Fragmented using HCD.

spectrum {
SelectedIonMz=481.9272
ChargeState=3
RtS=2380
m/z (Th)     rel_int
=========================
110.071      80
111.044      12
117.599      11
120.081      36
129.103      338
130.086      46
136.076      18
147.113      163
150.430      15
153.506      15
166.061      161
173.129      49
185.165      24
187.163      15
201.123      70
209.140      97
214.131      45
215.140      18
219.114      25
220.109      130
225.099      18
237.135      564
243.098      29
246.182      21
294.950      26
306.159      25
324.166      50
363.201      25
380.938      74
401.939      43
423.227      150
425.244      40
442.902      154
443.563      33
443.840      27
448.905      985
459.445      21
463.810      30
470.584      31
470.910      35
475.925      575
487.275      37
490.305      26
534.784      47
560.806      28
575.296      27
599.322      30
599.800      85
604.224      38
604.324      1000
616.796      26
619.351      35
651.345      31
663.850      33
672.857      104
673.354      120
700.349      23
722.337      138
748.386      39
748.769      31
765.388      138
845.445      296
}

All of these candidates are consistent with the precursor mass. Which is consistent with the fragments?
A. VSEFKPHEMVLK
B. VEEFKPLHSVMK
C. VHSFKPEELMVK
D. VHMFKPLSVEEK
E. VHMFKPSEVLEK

C
b and y ions matched in the spectrum: 4 for A, 2 for B, 15 for C, 4 for D and 4 for E.

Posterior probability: 99%
Labelled peaks: y1 (147.11), y2 (246.18), y4 (490.31), y5 (619.35), y6 (748.39), y7 (845.45), y7(2+) (423.23), y8(2+) (487.28), y9(2+) (560.81), y10(2+) (604.32), y11(2+) (672.86), y11(3+) (448.91), b2 (237.14), b3 (324.17), b5 (599.32), b10(2+) (599.80), y1-H2O (129.10), y1-NH3 (130.09), y11-H2O(2+) (663.85), b3-H2O (306.16), a2 (209.14), precursor-H2O(3+) (475.93), int(HS) (225.10), int(SFK) (363.20), H immonium (110.07), F immonium (120.08), y11(2+) iso1 (673.35)